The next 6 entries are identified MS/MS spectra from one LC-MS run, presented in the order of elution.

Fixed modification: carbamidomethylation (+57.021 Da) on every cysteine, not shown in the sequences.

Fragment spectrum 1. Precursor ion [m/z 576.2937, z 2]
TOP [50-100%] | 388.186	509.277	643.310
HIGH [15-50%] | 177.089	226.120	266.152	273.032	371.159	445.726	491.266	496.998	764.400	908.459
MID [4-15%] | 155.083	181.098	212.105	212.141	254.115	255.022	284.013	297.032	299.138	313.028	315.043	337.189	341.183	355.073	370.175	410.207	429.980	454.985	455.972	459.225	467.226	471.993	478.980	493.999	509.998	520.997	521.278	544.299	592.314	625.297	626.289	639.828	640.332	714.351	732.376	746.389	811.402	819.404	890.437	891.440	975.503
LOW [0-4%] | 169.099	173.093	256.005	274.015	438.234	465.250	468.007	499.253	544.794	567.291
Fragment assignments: 177.089 y2, 388.186 y4, 459.225 y5, 643.310 y7, 714.351 y8, 811.402 y9, 908.459 y10, 173.093 b2, 341.183 b4, 438.234 b5, 509.277 b6, 764.400 b9, 975.503 b11, 370.175 y4-H2O, 371.159 y4-NH3, 625.297 y7-H2O, 626.289 y7-NH3, 890.437 y10-H2O, 891.440 y10-NH3, 155.083 b2-H2O, 226.120 b3-H2O, 491.266 b6-H2O, 746.389 b9-H2O, 567.291 precursor-H2O++, 169.099 int AP, 212.105 int PN, 266.152 int APP, 299.138 int PNS, 337.189 int APPA, 467.226 int PSAPN, 521.278 int PPAPSA
Candidate: ATAPPAPSAPNSA
Assignment confidence: 99%
Backbone bonds with an ion: 8 of 12; Species: Homo sapiens; Residues whose order the peaks leave open: A1-T2, P7-S8, P10-N11, S12-A13

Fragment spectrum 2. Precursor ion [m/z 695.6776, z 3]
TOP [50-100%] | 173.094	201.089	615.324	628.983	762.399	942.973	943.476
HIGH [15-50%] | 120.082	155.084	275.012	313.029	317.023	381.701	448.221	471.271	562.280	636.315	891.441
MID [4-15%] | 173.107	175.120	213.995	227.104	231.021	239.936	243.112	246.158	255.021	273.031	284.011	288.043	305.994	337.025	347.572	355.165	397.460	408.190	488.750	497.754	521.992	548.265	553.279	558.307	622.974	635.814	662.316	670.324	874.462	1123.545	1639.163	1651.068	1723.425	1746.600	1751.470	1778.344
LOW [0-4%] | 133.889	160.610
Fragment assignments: 175.120 y1, 246.158 y2, 471.271 y4, 558.307 y5, 615.324 y6, 762.399 y7, 381.701 y7++, 891.441 y8, 942.973 y17++, 628.983 y17+++, 201.089 b2, 548.265 b10++, 662.316 b12++, 173.094 a2, 227.104 int EP, 355.165 int PEQ, 120.082 Imm-F, 943.476 y17++ isotope
Candidate: AEPEQRPEASVQ[Deamidated]FGSPQAR
Assignment confidence: 99%
Backbone bonds with an ion: 9 of 18; Species: Homo sapiens; Residues whose order the peaks leave open: A1-E2, P3-S10, P16-Q17

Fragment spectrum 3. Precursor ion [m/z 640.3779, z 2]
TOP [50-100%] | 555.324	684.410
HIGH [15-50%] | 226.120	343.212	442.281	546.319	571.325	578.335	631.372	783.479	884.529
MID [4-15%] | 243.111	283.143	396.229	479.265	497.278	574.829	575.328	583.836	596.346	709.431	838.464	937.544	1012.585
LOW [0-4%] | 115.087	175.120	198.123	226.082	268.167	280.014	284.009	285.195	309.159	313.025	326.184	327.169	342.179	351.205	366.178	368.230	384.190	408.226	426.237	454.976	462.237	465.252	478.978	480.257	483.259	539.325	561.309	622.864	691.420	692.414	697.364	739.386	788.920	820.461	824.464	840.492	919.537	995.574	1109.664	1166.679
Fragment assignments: 175.120 y1, 343.212 y3, 442.281 y4, 571.325 y5, 684.410 y6, 783.479 y7, 884.529 y8, 1012.585 y9, 555.324 y10++, 583.836 y11++, 268.167 b3, 396.229 b4, 497.278 b5, 596.346 b6, 709.431 b7, 937.544 b9, 326.184 y3-NH3, 546.319 y10-H2O++, 574.829 y11-H2O++, 479.265 b5-H2O, 578.335 b6-H2O, 691.420 b7-H2O, 820.461 b8-H2O, 919.537 b9-H2O, 368.230 a4, 631.372 precursor-H2O++, 226.120 int PQ, 283.143 int GPQ, 309.159 int PQT-H2O, 327.169 int PQT, 384.190 int GPQT, 426.237 int PQTV, 539.325 int PQTVL, 575.328 y11-H2O++ isotope
Candidate: LGPQTVLEVPAR
Assignment confidence: 99%
Backbone bonds with an ion: 10 of 11; Species: Homo sapiens; Residues whose order the peaks leave open: P10-A11

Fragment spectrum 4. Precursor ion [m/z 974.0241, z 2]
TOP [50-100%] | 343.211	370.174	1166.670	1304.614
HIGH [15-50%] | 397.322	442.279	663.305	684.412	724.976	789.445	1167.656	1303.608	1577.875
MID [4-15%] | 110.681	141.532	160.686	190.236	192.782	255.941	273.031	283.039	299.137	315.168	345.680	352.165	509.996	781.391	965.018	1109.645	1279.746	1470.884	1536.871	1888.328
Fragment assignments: 343.211 y3, 442.279 y4, 684.412 y6, 1109.645 y10, 1166.670 y11, 1279.746 y12, 1577.875 y15, 789.445 y15++, 299.137 b3, 370.174 b4, 781.391 b8, 352.165 b4-H2O, 965.018 precursor-H2O++, 315.168 int SNL
Candidate: PNSAPSNLGPQTVLEVPAR
Assignment confidence: 90%
Backbone bonds with an ion: 8 of 18; Species: Homo sapiens; Residues whose order the peaks leave open: P1-S3, P5-N7, P10-V13, L14-E15, P17-R19

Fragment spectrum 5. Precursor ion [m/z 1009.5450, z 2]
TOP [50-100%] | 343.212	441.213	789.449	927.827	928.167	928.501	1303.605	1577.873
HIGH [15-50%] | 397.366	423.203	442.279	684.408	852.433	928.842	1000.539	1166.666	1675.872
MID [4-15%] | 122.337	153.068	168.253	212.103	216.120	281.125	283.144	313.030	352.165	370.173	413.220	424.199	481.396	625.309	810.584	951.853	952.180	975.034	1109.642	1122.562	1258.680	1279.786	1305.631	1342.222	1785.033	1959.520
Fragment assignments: 343.212 y3, 442.279 y4, 684.408 y6, 1109.642 y10, 1166.666 y11, 1577.873 y15, 789.449 y15++, 283.144 b3, 370.173 b4, 441.213 b5, 625.309 b7, 852.433 b9, 1675.872 b17, 352.165 b4-H2O, 423.203 b5-H2O, 413.220 a5, 1000.539 precursor-H2O++, 212.103 int PN
Candidate: APNSAPSNLGPQTVLEVPAR
Assignment confidence: 90%
Backbone bonds with an ion: 9 of 19; Species: Homo sapiens; Residues whose order the peaks leave open: A1-N3, P6-S7, N8-L9, P11-V14, L15-E16, P18-R20

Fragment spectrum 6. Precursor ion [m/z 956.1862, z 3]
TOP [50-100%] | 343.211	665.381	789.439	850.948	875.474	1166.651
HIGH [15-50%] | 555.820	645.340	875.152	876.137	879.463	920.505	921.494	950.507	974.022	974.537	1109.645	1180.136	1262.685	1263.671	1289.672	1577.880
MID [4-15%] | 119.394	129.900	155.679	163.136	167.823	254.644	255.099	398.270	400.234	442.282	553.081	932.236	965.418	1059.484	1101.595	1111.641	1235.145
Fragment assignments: 343.211 y3, 442.282 y4, 1109.645 y10, 1166.651 y11, 1577.880 y15, 789.439 y15++, 974.022 y19++, 1101.595 y22++, 400.234 b4, 665.381 b7, 920.505 b10, 1289.672 b14, 645.340 b14++, 850.948 b18++, 879.463 b19++, 1262.685 b26++, 950.507 precursor-NH3+++
Candidate: RATAPPAPSAPNSAPSNLGPQTVLEVPAR
Assignment confidence: 90%
Backbone bonds with an ion: 8 of 28; Species: Homo sapiens; Residues whose order the peaks leave open: R1-A4, P5-A7, P8-A10, P11-A14, P15-L18, P20-E25, P27-R29

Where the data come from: The sample was obtained from Homo sapiens. Fragmentation used: HCD.